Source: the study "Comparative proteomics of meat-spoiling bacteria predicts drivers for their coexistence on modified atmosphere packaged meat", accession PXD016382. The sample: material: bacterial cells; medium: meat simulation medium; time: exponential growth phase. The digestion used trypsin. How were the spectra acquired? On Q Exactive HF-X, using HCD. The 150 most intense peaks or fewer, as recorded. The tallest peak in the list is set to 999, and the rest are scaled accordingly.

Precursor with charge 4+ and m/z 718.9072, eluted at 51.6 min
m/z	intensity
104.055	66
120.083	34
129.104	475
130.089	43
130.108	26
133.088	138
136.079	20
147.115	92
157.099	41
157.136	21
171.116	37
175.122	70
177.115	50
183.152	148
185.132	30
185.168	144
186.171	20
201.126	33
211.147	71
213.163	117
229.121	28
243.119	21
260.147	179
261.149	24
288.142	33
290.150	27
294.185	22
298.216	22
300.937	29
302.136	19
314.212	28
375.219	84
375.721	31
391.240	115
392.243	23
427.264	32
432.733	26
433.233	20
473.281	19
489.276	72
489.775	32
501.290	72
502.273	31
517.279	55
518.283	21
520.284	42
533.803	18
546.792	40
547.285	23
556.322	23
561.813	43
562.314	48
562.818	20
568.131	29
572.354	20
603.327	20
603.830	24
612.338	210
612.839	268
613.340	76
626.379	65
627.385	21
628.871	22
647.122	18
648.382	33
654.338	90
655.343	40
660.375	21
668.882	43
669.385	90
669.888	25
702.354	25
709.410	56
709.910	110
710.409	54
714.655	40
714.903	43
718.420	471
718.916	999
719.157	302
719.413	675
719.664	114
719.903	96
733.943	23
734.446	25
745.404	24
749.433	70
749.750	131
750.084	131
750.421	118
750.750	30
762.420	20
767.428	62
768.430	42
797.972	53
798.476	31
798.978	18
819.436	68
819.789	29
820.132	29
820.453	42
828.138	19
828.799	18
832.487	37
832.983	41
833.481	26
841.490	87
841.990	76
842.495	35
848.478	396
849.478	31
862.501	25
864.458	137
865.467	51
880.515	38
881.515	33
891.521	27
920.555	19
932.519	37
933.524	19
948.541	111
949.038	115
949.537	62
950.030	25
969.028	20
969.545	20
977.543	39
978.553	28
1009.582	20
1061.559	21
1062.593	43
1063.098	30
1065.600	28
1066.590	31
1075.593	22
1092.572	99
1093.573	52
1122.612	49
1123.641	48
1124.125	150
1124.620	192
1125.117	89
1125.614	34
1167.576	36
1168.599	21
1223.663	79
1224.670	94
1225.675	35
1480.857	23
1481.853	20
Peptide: GVMKPIPTLYRPLQSVDIDTKEPFK (99%)
Modifications: none | Molecular formula: C132H214N32O37S | Monoisotopic mass: 2871.5568 Da | Precursor error: +14.9 ppm | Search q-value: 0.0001 | Measured neutral mass: 2871.600 Da
Assigned peaks: 147.115 = y(1) +K; 294.185 = y(2) +F; 391.240 = y(3) +P; 520.284 = y(4) +E; 648.382 = y(5) +K; 749.433 = y(6) +T; 375.219 = y(6)²⁺; 864.458 = y(7) +D; 432.733 = y(7)²⁺; 977.543 = y(8) +I; 489.276 = y(8)²⁺; 1092.572 = y(9) +D; 546.792 = y(9)²⁺; 1075.593 = y(18)²⁺; 1124.125 = y(19)²⁺ +P; 749.750 = y(19)³⁺; 862.501 = y(22)³⁺ +KPI; 647.122 = y(22)⁴⁺; 157.099 = b(2) +GV; 288.142 = b(3) +M; 626.379 = b(6) +KPI; 628.871 = b(11)²⁺; 733.943 = b(13)²⁺ +PL; 797.972 = b(14)²⁺ +Q; 841.490 = b(15)²⁺ +S; 948.541 = b(17)²⁺ +VD; 1062.593 = b(19)²⁺ +ID; 828.138 = b(22)³⁺ +TKE; 130.089 = y(1)-NH3; 502.273 = y(4)-H2O; 1066.590 = y(18)-H2O²⁺; 668.882 = b(12)-NH3²⁺; 832.487 = b(15)-H2O²⁺; 129.104 = a(2); 260.147 = a(3); 714.655 = precursor-NH3⁴⁺; 183.152 = int(PI-CO); 201.126 = int(DI-CO); 211.147 = int(PI); 229.121 = int(DI); 104.055 = Imm-M; 120.083 = Imm-F; 136.079 = Imm-Y; 130.108 = a(2) M+1; 261.149 = a(3) M+1; 375.721 = y(6)²⁺ M+1; 392.243 = y(3) M+1; 433.233 = y(7)²⁺ M+1; 489.775 = y(8)²⁺ M+1; 627.385 = b(6) M+1; 714.903 = precursor-NH3⁴⁺ M+1; 734.446 = b(13)²⁺ M+1; 750.084 = y(19)³⁺ M+1; 750.421 = y(19)³⁺ M+2; 750.750 = y(19)³⁺ M+3; 798.476 = b(14)²⁺ M+1; 798.978 = b(14)²⁺ M+2; 832.983 = b(15)-H2O²⁺ M+1; 833.481 = b(15)-H2O²⁺ M+2; 841.990 = b(15)²⁺ M+1; 842.495 = b(15)²⁺ M+2; 865.467 = y(7) M+1; 949.038 = b(17)²⁺ M+1; 949.537 = b(17)²⁺ M+2; 978.553 = y(8) M+1; 1063.098 = b(19)²⁺ M+1; 1093.573 = y(9) M+1; 1124.620 = y(19)²⁺ M+1; 1125.117 = y(19)²⁺ M+2; 1125.614 = y(19)²⁺ M+3